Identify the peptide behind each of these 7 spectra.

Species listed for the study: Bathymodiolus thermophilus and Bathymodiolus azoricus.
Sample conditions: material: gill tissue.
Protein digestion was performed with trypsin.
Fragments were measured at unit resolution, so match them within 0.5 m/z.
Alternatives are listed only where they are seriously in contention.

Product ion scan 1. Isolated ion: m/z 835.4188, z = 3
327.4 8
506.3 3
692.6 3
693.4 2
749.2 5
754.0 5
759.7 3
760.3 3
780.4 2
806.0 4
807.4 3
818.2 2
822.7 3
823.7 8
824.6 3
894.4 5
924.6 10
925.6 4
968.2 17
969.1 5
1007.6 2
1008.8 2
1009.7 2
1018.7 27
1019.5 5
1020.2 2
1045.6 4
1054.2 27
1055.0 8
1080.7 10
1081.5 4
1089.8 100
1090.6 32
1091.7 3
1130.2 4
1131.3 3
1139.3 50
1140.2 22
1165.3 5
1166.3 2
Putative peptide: NLVAATSDSAVTVAWDAVHGATGYK (90%)
Share of listed intensity explained: 62%
Bond coverage: 6 of 24
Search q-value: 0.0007
Order not shown by the fragments: N1-L2, A5-T6, D8-S9, A10-K25
Peak identities: y16(2+) 823.7; y18(2+) +DS 924.6; y19(2+) +S 968.2; y21(2+) +AT 1054.2; y22(2+) +A 1089.8; y23(2+) +V 1139.3; b3 +NLV 327.4; y22-H2O(2+) 1080.7; y10 or y20(2+) 1018.7

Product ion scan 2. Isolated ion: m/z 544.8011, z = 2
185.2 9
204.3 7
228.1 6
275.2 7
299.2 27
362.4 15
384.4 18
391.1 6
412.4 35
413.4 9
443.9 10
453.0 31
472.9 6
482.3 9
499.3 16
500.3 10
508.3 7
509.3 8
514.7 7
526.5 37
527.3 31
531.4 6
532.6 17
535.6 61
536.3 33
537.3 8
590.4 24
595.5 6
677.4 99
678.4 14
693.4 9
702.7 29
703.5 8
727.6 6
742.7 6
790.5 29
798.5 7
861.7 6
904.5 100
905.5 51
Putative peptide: AINLSDISAGK (99%)
Share of listed intensity explained: 70%
Bond coverage: 8 of 10
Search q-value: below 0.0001
Order not shown by the fragments: D6-I7, G10-K11
Peak identities: y2 +GK 204.3; y3 +A 275.2; y4 +S 362.4; y6 +DI 590.4; y7 +S 677.4; y8 +L 790.5; y9 +N 904.5; y9(2+) 453.0; y10(2+) +I 509.3; b2 +AI 185.2; b3 +N 299.2; b4 +L 412.4; b5 +S 499.3; b7 +DI 727.6; y9-H2O(2+) 443.9; b5-NH3 482.3; a4 384.4; p-H2O(2+) 535.6; b4 iso1 413.4; y7 iso1 678.4; y9 iso1 905.5

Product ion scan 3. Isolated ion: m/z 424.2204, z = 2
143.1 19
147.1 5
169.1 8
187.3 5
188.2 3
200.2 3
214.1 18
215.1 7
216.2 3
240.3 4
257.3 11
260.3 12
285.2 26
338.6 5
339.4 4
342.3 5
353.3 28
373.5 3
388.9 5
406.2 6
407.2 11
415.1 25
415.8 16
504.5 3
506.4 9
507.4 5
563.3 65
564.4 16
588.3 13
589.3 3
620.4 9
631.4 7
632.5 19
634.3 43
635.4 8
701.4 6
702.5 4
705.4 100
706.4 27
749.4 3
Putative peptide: AAAAGMDIK (99%)
Share of listed intensity explained: 76%
Bond coverage: 7 of 8
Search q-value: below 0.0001
Order not shown by the fragments: M6-D7
Peak identities: y1 +K 147.1; y2 +I 260.3; y4 +MD 506.4; y5 +G 563.3; y6 +A 634.3; y7 +A 705.4; y7(2+) 353.3; y8(2+) +A 388.9; b2 +AA 143.1; b3 +A 214.1; b4 +A 285.2; b5 +G 342.3; b7 +MD 588.3; b8 +I 701.4; p-H2O(2+) 415.1; y5 iso1 564.4; b7 iso1 589.3; y6 iso1 635.4; b8 iso1 702.5; y7 iso1 706.4

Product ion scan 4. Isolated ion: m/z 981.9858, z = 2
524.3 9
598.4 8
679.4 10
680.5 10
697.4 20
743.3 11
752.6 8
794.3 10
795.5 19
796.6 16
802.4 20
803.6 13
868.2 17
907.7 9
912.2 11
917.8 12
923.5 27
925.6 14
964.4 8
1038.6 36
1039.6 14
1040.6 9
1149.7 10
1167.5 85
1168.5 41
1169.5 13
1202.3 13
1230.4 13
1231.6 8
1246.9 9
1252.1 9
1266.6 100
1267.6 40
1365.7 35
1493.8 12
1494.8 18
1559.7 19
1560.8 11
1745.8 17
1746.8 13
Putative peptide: VELQQVVEDEFNESVAK (99%)
Share of listed intensity explained: 70%
Bond coverage: 9 of 16
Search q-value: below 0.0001
Order not shown by the fragments: V1-E2, L3-Q4, E10-E13, S14-V15, A16-K17
Peak identities: y8 923.5; y9 +D 1038.6; y10 +E 1167.5; y11 +V 1266.6; y12 +V 1365.7; y13 +Q 1493.8; y15(2+) +LQ 868.2; b5 598.4; b6 +V 697.4; b8 +VE 925.6; b9 +D 1040.6; b13 1559.7; b15 +SV 1745.8; y14-H2O(2+) 802.4; b6-H2O 679.4; y9 iso1 1039.6; y10 iso1 1168.5; y11 iso1 1267.6; b13 iso1 1560.8; b15 iso1 1746.8

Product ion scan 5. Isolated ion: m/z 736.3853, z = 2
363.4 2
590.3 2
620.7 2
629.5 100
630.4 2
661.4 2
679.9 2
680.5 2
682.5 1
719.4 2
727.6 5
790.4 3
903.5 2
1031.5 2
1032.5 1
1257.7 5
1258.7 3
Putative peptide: ITPEQLEANITDK (99%)
Share of listed intensity explained: 90%
Bond coverage: 4 of 12
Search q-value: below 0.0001
Order not shown by the fragments: I1-T2, P3-E4, Q5-L6, E7-A8, N9-K13
Peak identities: y5 590.3; y7 +EA 790.4; y9 +QL 1031.5; y11 +PE 1257.7; y11(2+) 629.5; b6 682.5; p-H2O(2+) 727.6; y9 iso1 1032.5; y11 iso1 1258.7

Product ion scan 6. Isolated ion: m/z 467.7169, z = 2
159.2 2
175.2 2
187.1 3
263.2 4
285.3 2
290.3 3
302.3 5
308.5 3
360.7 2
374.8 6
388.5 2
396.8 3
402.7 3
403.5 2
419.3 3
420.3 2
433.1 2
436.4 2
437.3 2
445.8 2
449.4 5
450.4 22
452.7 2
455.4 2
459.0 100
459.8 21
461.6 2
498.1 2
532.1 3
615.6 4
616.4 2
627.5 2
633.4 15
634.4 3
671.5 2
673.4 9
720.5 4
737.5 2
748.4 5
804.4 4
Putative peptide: WDTIEDR (99%)
Share of listed intensity explained: 53%
Bond coverage: 4 of 6
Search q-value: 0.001
Order not shown by the fragments: T3-I4, D6-R7
Peak identities: y2 +DR 290.3; y3 +E 419.3; y5 +TI 633.4; y6 +D 748.4; y6(2+) 374.8; b2 +WD 302.3; p-H2O(2+) 459.0; y5 iso1 634.4

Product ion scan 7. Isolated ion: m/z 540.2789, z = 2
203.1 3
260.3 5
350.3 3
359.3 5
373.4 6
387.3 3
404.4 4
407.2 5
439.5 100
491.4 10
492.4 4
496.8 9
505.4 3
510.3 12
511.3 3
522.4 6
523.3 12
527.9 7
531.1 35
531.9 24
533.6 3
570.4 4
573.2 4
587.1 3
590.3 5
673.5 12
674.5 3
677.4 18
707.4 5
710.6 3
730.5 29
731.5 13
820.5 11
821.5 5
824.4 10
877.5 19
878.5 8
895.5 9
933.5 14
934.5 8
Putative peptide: SDFGYHIIK (99%)
Share of listed intensity explained: 70%
Bond coverage: 8 of 8
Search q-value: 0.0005
Order not shown by the fragments: none
Peak identities: y2 +IK 260.3; y3 +I 373.4; y4 +H 510.3; y5 +Y 673.5; y6 +G 730.5; y7 +F 877.5; y7(2+) 439.5; y8(2+) +D 496.8; b2 +SD 203.1; b3 +F 350.3; b4 +G 407.2; b5 +Y 570.4; b6 +H 707.4; b7 +I 820.5; b8 +I 933.5; p-H2O(2+) 531.1; y4 iso1 511.3; y5 iso1 674.5; y6 iso1 731.5; b7 iso1 821.5; y7 iso1 878.5; b8 iso1 934.5